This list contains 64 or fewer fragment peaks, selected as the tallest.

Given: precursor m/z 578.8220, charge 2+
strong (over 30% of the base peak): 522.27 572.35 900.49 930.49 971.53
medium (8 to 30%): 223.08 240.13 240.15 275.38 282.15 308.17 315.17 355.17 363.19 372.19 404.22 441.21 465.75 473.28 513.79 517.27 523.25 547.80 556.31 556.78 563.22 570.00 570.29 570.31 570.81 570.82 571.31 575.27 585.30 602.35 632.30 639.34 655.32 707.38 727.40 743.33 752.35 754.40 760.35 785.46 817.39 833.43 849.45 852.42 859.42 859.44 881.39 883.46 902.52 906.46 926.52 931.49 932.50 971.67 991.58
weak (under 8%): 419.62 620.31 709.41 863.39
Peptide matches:
1. (cam)-KADNVVNIAR, probability 85%
2. something else, probability 15%
Monoisotopic mass: 1155.6360 Da; Matched intensity: 32%; Bond coverage: 5 of 9; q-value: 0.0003; From protein: Nuclear pore complex protein Nup205 (NUP205, Q92621); Taxon: Homo sapiens; Order taken from the database: N4-V5, N7-R10
Peak assignments: b2-NH3+ = 240.13; b3-NH3+ = 355.17; b3+ = 372.19; y4+ = 473.28; parent-NH3++ = 570.31; parent-NH3++ iso1 = 570.81; parent-NH3++ iso2 = 571.31; y5+ = 572.35; b5+ = 585.30; y7+ = 785.46; y8-NH3+ = 883.46; y8+ = 900.49; y9+ = 971.53

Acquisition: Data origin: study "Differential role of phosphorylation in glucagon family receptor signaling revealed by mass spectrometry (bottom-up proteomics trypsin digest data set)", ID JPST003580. Sample origin: Homo sapiens. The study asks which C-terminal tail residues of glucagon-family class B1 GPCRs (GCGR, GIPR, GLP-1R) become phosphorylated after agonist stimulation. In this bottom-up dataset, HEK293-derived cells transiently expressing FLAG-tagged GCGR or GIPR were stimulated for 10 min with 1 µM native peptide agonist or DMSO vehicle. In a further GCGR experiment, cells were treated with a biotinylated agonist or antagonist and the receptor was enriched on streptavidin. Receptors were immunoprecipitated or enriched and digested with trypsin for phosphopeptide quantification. Recorded for this sample: strain: FreeStyle 293-F; material: cells; treatment: glucagon (1-29); dose: 1 µM; time: 10 min. Digested with trypsin.